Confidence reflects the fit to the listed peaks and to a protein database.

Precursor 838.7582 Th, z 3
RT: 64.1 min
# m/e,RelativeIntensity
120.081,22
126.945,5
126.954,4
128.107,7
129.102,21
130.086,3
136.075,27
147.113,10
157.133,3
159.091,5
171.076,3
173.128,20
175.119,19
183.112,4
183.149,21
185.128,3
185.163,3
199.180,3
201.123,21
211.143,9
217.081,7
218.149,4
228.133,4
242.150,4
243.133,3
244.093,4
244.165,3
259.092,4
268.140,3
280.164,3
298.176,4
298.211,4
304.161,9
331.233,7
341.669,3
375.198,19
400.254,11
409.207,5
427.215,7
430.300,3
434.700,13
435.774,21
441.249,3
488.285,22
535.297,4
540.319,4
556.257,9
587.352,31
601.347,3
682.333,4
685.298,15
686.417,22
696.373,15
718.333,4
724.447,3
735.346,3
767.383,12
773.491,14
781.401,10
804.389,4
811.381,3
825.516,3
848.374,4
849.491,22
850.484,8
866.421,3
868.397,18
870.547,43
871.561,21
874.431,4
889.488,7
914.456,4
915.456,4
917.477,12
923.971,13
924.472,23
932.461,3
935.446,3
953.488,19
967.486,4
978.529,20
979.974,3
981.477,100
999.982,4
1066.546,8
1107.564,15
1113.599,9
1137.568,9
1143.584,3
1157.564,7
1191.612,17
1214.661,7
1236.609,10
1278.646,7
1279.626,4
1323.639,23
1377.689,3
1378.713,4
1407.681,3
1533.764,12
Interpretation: (pyro)-QRPAVM(ox)EGLPLSEEEYVVLAER
Confidence in the match: 0.99
Calculated mass: 2513.2472 Da; Error: +2.2 ppm; Matched intensity: 59%; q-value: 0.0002; Measured neutral mass: 2513.253 Da
Assignments: 981.48 b9, 587.35 y5, 136.08 imm(Y), 1323.64 y11, 849.49 y7, 686.42 y6, 488.29 y4, 183.15 int. LP-CO, 201.12 int. LS, 173.13 int. LS-CO, 978.53 y8, 175.12 y1, 375.20 y3, 953.49 a9, 868.40 b8, 1191.61 b11, 1107.56 y9, 685.30 int. PLSEEE, 434.70 b8^2+, 1533.76 y13, 767.38 y13^2+, 917.48 b9-CH4SO, 1236.61 y10, 304.16 y2, 556.26 int. PLSEE, 211.14 int. LP, 1066.55 y19-H2O^2+, 1278.65 b12, 217.08 int. SE, 427.22 int. PLSE, 682.33 b6, 535.30 b5, 183.11 int. LS-H2O, 259.09 int. EE, 298.18 int. PLS, 811.38 b7, 185.13 int. LA, 1407.68 b13, 341.67 b6^2+, 280.16 int. PLS-H2O, 157.13 int. LA-CO, 268.14 b2

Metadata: The digesting enzyme was trypsin. Fragmentation was done with HCD.